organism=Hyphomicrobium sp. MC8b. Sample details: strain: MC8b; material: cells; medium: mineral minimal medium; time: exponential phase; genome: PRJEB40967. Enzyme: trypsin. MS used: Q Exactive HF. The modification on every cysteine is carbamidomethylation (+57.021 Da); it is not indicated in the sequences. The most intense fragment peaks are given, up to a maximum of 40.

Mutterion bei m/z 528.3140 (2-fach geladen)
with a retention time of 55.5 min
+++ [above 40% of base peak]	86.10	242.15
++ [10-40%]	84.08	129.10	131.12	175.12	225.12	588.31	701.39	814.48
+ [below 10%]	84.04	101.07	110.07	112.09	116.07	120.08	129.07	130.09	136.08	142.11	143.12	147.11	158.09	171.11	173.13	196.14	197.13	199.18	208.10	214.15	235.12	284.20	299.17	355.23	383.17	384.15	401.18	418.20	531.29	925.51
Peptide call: LQIIGIQDR
Confidence in the match: 99%
Modified residues: none | Molecular formula: C46H82N14O14 | Monoisotopic mass: 1054.6135 Da | Error: -0.0 ppm | Bond coverage: 6 of 8
Assigned peaks: 84.04 (Imm-Q-NH3) | 86.10 (Imm-L/I) | 101.07 (Imm-Q) | 112.09 (Imm-R-NH3) | 143.12 (int IG-CO) | 158.09 (y1-NH3) | 171.11 (int IG) | 175.12 (y1) | 214.15 (a2) | 225.12 (b2-NH3) | 242.15 (b2) | 284.20 (int IIG) | 299.17 (int GIQ) | 355.23 (b3) | 401.18 (y3-NH3) | 418.20 (y3) | 531.29 (y4) | 588.31 (y5) | 701.39 (y6) | 814.48 (y7) | 925.51 (y8-NH3)